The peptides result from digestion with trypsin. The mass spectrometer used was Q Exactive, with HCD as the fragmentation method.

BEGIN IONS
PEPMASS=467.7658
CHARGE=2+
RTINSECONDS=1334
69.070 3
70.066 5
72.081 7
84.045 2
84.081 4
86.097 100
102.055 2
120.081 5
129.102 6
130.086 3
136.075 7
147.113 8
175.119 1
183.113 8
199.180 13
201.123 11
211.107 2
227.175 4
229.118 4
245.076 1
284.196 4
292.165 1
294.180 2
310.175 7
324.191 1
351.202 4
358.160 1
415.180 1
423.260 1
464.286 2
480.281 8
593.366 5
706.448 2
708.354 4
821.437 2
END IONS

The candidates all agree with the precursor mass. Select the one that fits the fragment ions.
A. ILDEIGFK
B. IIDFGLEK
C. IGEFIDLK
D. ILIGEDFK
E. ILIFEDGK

A, that is, ILDEIGFK.

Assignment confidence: near certain, 99%
Identified fragments:
* 84.045 = immonium E-H2O
* 84.081 = immonium K-NH3
* 86.097 = immonium L/I
* 102.055 = immonium E
* 120.081 = immonium F
* 129.102 = y1-H2O
* 130.086 = y1-NH3
* 147.113 = y1
* 199.180 = a2
* 201.123 = internal LD-CO
* 227.175 = b2
* 229.118 = internal LD
* 245.076 = internal DE
* 294.180 = y2
* 324.191 = b3-H2O
* 351.202 = y3
* 358.160 = internal LDE
* 415.180 = internal DEIG
* 464.286 = y4
* 708.354 = y6
* 821.437 = y7